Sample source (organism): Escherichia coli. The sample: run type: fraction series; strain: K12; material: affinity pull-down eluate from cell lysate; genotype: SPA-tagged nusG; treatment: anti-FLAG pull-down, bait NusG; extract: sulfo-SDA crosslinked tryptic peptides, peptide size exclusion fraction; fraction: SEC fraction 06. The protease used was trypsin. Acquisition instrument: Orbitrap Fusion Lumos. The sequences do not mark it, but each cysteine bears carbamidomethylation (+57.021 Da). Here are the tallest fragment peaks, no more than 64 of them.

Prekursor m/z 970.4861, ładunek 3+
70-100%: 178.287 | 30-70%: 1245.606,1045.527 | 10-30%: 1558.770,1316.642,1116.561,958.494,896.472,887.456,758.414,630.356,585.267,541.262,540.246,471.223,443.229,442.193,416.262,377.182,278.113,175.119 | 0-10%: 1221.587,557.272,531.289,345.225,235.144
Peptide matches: {"[Gln->pyro-Glu]-QPVYNPATGDVLLEIAEASAEQVDAAVR": 0.99}
Molecular formula: C127H201N33O45
Calculated mass: 2908.4454 Da
Intensity explained: 74%
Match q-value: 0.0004
Observed mass: 2908.436 Da
Annotated peaks:
175.119: y1
278.113: int. YN
345.225: y3
377.182: int. VYN
416.262: y4
442.193: int. PATGD
443.229: a4
471.223: b4
531.289: y5
541.262: int. PATGDV
557.272: a5
585.267: b5
630.356: y6
758.414: y7
887.456: y8
958.494: y9
1045.527: y10
1116.561: y11
1221.587: b12-NH3
1245.606: y12
1316.642: y13
1558.770: y15